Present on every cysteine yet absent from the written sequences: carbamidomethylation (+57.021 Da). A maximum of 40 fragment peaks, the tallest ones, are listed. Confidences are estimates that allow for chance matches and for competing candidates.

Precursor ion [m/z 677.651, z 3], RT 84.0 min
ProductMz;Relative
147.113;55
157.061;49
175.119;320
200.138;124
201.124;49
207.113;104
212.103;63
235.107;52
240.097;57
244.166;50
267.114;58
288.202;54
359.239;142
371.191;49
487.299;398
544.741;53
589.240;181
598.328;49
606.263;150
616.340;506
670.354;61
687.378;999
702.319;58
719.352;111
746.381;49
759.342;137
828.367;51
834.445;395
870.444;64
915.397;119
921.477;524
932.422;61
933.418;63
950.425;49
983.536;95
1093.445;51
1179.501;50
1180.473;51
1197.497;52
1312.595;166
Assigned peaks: 175.119 (y1), 207.113 (int. SF-CO), 212.103 (b2), 235.107 (int. SF), 288.202 (y2), 359.239 (y3), 487.299 (y4), 589.240 (b5-NH3), 598.328 (y5-H2O), 606.263 (b5), 616.340 (y5), 670.354 (y6-NH3), 687.378 (y6), 702.319 (b6-NH3), 719.352 (b6), 759.342 (b7-NH3), 834.445 (y7), 921.477 (y8), 932.422 (b9-H2O), 933.418 (b9-H2O iso1), 950.425 (b9), 1093.445 (b10-NH3), 1180.473 (b11-NH3), 1197.497 (b11), 1312.595 (y12)
Sequences that fit:
- [Delta:H(2)C(2)]-QGQEHIGSSCSFAEQALR - very likely, 85%
- something unlisted - long shot, 15%
PTMs: an acetaldehyde adduct on the N-terminus
Matched intensity: 83%
Backbone bonds with an ion: 12 of 17
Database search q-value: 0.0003
Protein: Tripartite motif-containing protein 3 (Trim3, Q9R1R2)
Protein positions: 243-260
Taxon: Mus musculus
Precursor neutral mass: 2029.931 Da
Order taken from the database: Q1-G2, Q3-H5, G7-S9

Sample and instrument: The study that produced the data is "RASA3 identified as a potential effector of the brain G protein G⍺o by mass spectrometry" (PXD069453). The sample was obtained from Mus musculus. Recorded for this sample: material: whole brain lysate immunoprecipitate; treatment: control IgG IP; extract: gel plug in-gel tryptic digest. Proteins were cut into peptides with trypsin. Instrument used: Q Exactive Plus.